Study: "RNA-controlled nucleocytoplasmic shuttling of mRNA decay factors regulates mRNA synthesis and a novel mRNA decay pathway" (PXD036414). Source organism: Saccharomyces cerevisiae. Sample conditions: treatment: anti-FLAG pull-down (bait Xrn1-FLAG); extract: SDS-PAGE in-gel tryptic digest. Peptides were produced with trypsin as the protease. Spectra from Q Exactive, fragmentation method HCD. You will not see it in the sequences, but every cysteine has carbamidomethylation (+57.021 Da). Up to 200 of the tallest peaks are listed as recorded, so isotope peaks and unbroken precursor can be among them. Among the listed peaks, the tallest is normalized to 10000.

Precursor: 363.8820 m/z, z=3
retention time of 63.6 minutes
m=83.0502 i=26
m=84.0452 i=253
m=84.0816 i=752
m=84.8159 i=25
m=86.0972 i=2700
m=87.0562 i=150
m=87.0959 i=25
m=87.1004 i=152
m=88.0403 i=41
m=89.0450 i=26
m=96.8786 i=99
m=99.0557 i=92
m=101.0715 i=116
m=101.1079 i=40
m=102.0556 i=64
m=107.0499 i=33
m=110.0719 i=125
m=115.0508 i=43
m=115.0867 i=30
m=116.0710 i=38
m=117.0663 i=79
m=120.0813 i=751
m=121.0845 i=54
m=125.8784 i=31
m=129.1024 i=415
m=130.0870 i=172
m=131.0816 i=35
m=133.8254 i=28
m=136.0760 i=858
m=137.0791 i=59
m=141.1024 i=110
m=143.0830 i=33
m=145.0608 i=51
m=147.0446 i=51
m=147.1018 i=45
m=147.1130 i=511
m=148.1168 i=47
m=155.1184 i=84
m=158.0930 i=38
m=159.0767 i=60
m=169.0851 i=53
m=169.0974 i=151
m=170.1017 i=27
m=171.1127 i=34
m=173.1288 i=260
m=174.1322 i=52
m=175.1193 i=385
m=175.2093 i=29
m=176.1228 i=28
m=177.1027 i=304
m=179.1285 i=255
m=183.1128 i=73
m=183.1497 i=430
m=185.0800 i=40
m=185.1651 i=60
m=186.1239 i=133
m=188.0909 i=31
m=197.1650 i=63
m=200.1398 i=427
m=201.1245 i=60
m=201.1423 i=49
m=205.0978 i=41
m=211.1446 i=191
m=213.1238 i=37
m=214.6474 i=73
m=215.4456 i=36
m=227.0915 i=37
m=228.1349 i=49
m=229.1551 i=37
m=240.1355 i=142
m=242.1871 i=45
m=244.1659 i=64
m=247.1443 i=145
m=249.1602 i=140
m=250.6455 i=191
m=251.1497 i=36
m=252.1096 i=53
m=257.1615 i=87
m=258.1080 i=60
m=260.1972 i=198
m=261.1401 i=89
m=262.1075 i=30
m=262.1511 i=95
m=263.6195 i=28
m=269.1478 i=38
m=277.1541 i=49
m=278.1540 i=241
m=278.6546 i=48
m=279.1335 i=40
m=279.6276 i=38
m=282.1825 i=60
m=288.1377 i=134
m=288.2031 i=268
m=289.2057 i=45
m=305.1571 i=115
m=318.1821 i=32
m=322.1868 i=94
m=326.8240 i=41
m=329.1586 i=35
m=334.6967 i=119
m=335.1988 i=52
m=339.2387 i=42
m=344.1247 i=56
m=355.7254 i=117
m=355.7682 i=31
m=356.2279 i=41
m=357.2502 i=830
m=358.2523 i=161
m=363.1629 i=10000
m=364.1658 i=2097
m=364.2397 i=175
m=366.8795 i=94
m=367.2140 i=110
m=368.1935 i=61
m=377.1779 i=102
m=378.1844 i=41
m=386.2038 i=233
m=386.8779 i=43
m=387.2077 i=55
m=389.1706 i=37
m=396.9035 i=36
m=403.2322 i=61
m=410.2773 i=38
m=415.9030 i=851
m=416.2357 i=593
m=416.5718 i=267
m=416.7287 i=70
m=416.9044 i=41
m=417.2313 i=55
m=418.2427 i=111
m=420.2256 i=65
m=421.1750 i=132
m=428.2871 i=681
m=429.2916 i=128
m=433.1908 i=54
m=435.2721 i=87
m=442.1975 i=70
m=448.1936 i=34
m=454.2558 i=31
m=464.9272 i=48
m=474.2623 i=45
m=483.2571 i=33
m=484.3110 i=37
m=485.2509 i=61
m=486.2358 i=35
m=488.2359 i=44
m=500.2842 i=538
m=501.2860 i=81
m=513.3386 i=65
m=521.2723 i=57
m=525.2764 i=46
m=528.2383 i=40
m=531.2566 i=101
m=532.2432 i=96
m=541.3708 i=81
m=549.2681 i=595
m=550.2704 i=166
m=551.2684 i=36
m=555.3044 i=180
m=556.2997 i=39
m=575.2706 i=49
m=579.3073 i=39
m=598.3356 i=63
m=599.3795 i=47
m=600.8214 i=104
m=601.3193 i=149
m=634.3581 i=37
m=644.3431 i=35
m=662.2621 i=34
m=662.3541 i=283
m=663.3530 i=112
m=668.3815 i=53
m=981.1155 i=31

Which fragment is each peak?
immonium L/I (86.0972), immonium Y (136.0760), y3+ (357.2502), immonium K-NH3 (84.0816), b2-H2O++ (120.0813), y4+ (428.2871), b4+ (549.2681), y1+ (147.1130), internal-PI-CO (183.1497), y1-H2O+ (129.1024), b5+ (662.3541), y3++ (179.1285), immonium E-H2O (84.0452), b3+ (386.2038), y2+ (260.1972), internal-PI (211.1446), y1-NH3+ (130.0870), b4+ iso1 (550.2704), y3+ iso1 (358.2523), immonium L/I iso1 (87.1004), internal-AP (169.0974), b2-NH3+ (240.1355), internal-YI-CO (249.1602), internal-QEY (421.1750), y4+ iso1 (429.2916), immonium Q (101.0715), b5+ iso1 (663.3530), internal-AP-CO (141.1024), b4-H2O+ (531.2566), b4-NH3+ (532.2432), b2+ (257.1615), y5+ (541.3708), y4++ (214.6474), immonium E (102.0556), b3-H2O+ (368.1935), internal-IAP (282.1825), internal-QE (258.1080), immonium Y iso1 (137.0791), a4+ (521.2723), b3+ iso1 (387.2077), internal-YI (277.1541), y1+ iso1 (148.1168), y2-H2O+ (242.1871), y3-H2O+ (339.2387), a1+ (101.1079), y4-H2O+ (410.2773), a5+ (634.3581), b5-H2O+ (644.3431), internal-AP iso1 (170.1017)

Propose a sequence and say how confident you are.
- KQEYIAPIK, 99%

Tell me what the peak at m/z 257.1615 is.
The peak at m/z 257.1615 is assigned to b2+, which represents the first 2 residues (KQ), charge 1+.

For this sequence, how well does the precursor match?
Against the calculated m/z of 363.8816, the error is +1.1 ppm.

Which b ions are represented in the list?
b2, b3, b4 and b5.

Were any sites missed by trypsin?
Yes: after K1 (1 in all).